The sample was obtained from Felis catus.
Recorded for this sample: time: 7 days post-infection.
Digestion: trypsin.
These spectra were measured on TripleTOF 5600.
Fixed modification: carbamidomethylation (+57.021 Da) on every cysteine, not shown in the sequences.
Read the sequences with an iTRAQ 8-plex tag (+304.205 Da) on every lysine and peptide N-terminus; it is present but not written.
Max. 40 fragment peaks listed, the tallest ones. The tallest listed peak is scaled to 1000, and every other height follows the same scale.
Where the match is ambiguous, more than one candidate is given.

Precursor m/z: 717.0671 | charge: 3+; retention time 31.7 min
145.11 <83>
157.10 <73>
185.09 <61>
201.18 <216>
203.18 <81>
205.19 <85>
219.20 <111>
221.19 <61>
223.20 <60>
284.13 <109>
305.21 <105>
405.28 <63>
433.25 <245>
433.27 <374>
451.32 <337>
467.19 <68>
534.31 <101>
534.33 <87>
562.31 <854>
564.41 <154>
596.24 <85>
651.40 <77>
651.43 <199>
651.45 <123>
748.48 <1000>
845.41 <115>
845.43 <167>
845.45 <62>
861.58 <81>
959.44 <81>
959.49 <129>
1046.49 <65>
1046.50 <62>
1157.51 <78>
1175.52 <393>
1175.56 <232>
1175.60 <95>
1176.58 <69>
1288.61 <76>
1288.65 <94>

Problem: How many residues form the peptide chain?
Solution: Length: 14 residues.

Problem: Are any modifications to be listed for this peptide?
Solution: No reportable modification.

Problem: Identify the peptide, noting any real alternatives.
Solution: QEPGENSEILPSLK
Confidence in the match: very strong

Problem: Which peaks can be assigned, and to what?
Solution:
451.32 y1
564.41 y2
651.43 y3
748.48 y4
861.58 y5
433.27 b1
562.31 b2
845.43 b5
959.49 b6
1046.50 b7
1175.56 b8
1288.61 b9
405.28 a1
534.31 a2
157.10 internal-PS-28
185.09 internal-PS
284.13 internal-EPG
305.21 cleaved tag